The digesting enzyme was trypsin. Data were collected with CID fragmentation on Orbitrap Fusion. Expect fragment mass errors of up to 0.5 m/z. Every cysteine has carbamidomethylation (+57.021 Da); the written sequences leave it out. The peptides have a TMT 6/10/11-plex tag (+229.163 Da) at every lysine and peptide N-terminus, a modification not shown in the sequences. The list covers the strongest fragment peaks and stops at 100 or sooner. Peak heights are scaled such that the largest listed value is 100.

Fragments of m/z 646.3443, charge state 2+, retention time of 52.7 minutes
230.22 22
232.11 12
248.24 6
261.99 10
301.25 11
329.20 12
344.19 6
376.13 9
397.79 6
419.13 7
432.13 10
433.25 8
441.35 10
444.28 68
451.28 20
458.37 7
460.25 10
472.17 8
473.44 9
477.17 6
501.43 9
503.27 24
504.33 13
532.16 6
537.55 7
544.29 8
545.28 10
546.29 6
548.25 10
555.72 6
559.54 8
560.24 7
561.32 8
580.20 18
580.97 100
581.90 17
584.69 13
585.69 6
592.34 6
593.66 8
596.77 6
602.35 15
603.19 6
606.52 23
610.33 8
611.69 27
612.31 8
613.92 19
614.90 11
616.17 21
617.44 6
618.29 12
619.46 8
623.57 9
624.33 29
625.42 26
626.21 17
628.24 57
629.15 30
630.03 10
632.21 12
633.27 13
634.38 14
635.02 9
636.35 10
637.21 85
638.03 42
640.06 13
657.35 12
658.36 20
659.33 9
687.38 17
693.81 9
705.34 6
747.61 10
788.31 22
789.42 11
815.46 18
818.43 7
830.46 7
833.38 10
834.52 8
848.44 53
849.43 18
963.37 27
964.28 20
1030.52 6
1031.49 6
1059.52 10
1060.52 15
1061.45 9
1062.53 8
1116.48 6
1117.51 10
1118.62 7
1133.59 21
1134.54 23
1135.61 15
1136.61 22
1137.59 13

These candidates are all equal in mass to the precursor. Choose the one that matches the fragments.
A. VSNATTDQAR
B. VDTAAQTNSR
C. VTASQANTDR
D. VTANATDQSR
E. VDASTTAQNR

(B)
Matched fragment ions of the b and y series: 3 for A, 14 for B, 5 for C, 9 for D and 6 for E.

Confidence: almost certain, 99%
Fragment matches: y2 261.99 | a1 301.25 | b1 329.20 | y3 376.13 | b2 444.28 | y4 477.17 | b3 545.28 | b4 616.17 | prec-H2O++ 637.21 | b5 687.38 | b6 815.46 | y8-H2O 830.46 | y8 848.44 | y8 13C 849.43 | y9 963.37 | y9 13C 964.28 | b8 1030.52 | b9 1117.51 | b9 13C 1118.62